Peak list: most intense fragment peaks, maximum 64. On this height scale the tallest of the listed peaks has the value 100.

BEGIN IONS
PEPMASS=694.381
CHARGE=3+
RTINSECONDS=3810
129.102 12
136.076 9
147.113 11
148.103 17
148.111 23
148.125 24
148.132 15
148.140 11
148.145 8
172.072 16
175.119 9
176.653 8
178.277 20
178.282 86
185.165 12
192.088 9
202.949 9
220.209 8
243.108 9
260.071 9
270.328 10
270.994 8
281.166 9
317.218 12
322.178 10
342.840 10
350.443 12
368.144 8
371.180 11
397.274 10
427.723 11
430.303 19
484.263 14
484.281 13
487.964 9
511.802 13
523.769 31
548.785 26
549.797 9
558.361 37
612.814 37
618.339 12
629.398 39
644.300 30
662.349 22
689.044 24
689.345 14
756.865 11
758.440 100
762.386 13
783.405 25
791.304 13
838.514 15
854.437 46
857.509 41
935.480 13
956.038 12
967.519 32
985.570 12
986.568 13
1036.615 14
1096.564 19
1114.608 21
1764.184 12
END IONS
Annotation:
129.102 → y1-H2O
147.113 → y1
172.072 → b2
243.108 → b3
317.218 → y3
371.180 → b8^2
427.723 → b9^2
430.303 → y4
484.263 → b10^2
484.281 → y10-H2O^2
548.785 → b11^2
558.361 → y6
612.814 → b12^2
629.398 → y7
644.300 → b7
662.349 → b13^2
758.440 → y8
762.386 → b15^2
854.437 → b9
857.509 → y9
967.519 → b10
985.570 → y10
986.568 → y10 M+1
1096.564 → b11
1114.608 → y11
Matches:
  GNASDKAPLIEQVEAGAIGLK, high
PTMs: none | Explained intensity: 51% | Source protein: Urease subunit alpha (ureC, P77837) | Protein positions: 200-220

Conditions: The sample originates from Bacillus subtilis subsp. subtilis str. 168. Recorded for this sample: strain: 168; material: cells, soluble proteome; treatment: in-cell crosslinking with DSSO; extract: crosslinked peptides enriched by cation exchange and size exclusion chromatography. enzyme=trypsin. What were the spectra measured on? Orbitrap Fusion Lumos.